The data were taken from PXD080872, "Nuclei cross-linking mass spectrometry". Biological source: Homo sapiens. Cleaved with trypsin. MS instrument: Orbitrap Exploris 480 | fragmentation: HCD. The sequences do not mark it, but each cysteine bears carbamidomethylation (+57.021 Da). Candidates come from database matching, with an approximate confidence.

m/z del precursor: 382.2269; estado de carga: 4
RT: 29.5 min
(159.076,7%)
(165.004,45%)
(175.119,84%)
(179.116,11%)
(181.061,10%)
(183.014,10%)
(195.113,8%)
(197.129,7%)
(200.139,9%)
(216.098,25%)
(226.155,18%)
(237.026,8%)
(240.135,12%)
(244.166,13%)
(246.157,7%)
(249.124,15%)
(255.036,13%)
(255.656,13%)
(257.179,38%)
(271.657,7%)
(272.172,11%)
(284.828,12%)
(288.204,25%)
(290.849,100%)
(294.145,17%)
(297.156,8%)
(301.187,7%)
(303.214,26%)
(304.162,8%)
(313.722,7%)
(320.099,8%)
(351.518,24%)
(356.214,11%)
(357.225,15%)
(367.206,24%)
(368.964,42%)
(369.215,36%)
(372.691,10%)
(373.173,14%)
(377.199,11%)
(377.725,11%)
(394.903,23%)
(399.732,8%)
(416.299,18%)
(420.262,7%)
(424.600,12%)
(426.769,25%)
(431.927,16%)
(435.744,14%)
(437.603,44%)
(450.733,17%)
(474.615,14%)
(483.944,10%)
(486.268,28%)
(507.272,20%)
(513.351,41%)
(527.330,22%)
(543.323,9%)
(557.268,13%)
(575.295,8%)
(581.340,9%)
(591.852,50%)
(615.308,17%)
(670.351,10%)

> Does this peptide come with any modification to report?
No, none to report.

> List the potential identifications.
SQKPSRSEIPIKR, 99%

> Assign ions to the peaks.
- 175.119: y1
- 591.852: y10++
- 437.603: y11+++
- 513.351: y4
- 257.179: y4++
- 486.268: int RSEI
- 303.214: y2
- 216.098: b2
- 394.903: y10+++
- 507.272: b9++
- 416.299: y3
- 450.733: b8++
- 557.268: int PSRSE
- 377.725: prec-H2O++++
- 670.351: int PSRSEI
- 543.323: y9++
- 200.139: y3-NH3++
- 313.722: y5++

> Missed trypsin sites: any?
2 (after R6 and K12).

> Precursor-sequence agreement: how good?
The computed m/z is 382.2257; the error is therefore +3.2 ppm.

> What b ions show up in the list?
b2, b8 and b9.

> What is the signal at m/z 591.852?
The m/z 591.852 peak is y10++, meaning the last 10 residues (PSRSEIPIKR), charge 2+.